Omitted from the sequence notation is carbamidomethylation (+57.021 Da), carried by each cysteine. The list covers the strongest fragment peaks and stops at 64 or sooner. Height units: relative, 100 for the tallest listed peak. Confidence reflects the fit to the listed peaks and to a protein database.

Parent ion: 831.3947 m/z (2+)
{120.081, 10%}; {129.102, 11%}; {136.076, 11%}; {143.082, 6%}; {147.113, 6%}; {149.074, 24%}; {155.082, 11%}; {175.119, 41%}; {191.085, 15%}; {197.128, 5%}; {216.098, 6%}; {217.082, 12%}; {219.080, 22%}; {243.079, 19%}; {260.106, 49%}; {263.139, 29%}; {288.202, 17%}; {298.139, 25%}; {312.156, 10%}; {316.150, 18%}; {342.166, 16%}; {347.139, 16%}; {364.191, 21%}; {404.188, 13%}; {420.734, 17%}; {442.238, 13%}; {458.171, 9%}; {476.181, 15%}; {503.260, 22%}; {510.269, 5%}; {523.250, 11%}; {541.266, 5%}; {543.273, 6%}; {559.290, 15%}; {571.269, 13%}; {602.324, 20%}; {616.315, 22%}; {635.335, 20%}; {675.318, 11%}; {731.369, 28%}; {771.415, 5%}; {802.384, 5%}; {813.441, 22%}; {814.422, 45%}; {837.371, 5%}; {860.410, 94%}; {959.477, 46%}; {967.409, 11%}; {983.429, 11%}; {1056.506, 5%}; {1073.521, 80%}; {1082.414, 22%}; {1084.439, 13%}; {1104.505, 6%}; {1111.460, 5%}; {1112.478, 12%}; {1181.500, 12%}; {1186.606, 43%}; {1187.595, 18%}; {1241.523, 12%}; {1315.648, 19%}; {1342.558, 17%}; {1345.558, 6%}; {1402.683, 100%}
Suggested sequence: MQSELNVEEVVNDR
Confidence: 99%
PTMs: none
Elemental formula: C67H112N20O27S
Share of listed intensity explained: 51%
Cleavages seen: 11 of 13
Organism: Homo sapiens
Measured neutral mass: 1660.775 Da
What each peak is:
1402.683  y12
860.410  y7
1073.521  y9
260.106  b2
959.477  y8
1186.606  y10
175.119  y1
731.369  y6
503.260  y4
602.324  y5
1315.648  y11
243.079  b2-17
347.139  b3
476.181  b4
404.188  y3
217.082  internal-SE
458.171  b4-18
216.098  internal-QS
802.384  b7
1056.506  y9-17

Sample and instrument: The sample derives from Homo sapiens. Cells lysed in 8 M urea, 50 mM NH4HCO3 and 5 mM IAA; sequential Lys-C/trypsin in-solution digestion; C18 Sep-Pak cleanup; 24 fractions; LC-MS/MS on Q Exactive; Mascot search against Swiss-Prot. Sample details: run type: fraction series; strain: Hep3B; material: cells; health: hepatocellular carcinoma; method: Q Exactive, data-dependent LC-MS/MS; fraction: fraction 20. Fragmentation method: HCD.